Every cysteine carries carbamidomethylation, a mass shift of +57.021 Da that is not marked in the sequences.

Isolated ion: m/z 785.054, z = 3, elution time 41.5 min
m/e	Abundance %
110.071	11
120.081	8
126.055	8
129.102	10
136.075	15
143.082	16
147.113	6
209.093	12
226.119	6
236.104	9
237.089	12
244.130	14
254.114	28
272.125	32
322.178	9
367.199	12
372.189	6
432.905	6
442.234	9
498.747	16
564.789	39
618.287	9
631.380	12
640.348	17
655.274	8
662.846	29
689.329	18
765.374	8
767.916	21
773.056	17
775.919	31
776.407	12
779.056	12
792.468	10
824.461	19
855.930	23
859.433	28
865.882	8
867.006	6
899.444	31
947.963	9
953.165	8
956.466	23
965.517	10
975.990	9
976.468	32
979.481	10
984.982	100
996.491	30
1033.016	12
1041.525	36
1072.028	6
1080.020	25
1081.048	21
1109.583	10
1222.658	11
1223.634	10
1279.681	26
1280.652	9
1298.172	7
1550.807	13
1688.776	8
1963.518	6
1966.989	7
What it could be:
1. [Acetyl]-QTIGNSCGTIGLIHAVANNQDK | 0.99
Modifications: acetylation on the N-terminus
Calculated mass: 2352.1492 Da
Observed mass: 2352.140 Da
Residues the ladder does not order: Q1-T2, G8-I10, A15-V16, N18-D21
Matched peaks:
110.07,immonium H
129.10,y1-H2O
143.08,a1
147.11,y1
244.13,a2
254.11,b2-H2O
272.13,b2
367.20,b3-H2O
372.19,y3-H2O
442.23,b4
498.75,y9(2+)
618.29,y5
640.35,y12(2+)
689.33,y6
775.92,y15(2+)
779.06,prec-H2O(3+)
855.93,y16(2+)
859.43,y8
899.44,y17(2+)
947.96,y18-NH3(2+)
956.47,y18(2+)
975.99,y19-H2O(2+)
976.47,y19-NH3(2+)
984.98,y19(2+)
996.49,y9
1033.02,y20-NH3(2+)
1041.53,y20(2+)
1109.58,y10
1222.66,y11
1279.68,y12
1550.81,y15

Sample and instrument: Species: Homo sapiens. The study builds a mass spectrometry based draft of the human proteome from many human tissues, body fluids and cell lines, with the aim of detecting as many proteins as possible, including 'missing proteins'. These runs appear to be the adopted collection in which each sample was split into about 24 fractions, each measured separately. Enzyme used for proteolysis: trypsin. Fragmentation type: HCD.